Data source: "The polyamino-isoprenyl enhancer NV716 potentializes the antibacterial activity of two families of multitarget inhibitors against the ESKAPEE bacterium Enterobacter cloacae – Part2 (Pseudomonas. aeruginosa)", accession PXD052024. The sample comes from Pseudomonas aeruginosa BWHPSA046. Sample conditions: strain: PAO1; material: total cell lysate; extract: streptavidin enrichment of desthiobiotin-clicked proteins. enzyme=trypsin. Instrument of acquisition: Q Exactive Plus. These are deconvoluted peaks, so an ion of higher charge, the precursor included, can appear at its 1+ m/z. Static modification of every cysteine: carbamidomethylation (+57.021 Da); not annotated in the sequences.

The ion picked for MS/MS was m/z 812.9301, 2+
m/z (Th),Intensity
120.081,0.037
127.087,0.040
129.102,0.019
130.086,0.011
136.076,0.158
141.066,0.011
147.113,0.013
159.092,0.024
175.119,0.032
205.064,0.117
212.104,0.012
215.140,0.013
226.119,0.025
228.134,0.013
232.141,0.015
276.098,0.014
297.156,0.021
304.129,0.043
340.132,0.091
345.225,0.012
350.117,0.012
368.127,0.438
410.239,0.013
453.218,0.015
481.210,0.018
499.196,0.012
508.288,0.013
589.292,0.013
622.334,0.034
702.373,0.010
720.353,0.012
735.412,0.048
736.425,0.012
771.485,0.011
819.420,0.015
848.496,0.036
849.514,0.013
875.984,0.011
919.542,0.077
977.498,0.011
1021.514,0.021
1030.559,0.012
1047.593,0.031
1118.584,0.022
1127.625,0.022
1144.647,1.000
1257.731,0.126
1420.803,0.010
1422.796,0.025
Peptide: M[+15.9949]GYLPQALLNYLGR, probability 0.99
Mods: oxidation on M1
Molecular formula: C74H117N19O20S
Theoretical neutral mass: 1623.8443 Da
Precursor error: +0.8 ppm
Share of listed intensity explained: 87%
Cleavages seen: 12 of 13
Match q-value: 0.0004
Measured neutral mass: 1623.846 Da
Residues the ladder does not order: M1-G2
Peak labels:
1144.647 → y10
368.127 → b3
136.076 → immonium Y
1257.731 → y11
205.064 → b2
340.132 → a3
919.542 → y8
735.412 → y6
304.129 → b3-CH4SO
848.496 → y7
622.334 → y5
175.119 → y1
1047.593 → y9
226.119 → int PQ
1127.625 → y10-NH3
297.156 → int PQA
481.210 → b4
453.218 → a4
232.141 → y2
228.134 → int LN
508.288 → y4
410.239 → int LPQA
350.117 → b3-H2O
1030.559 → y9-NH3
345.225 → y3
141.066 → b2-CH4SO
1420.803 → y12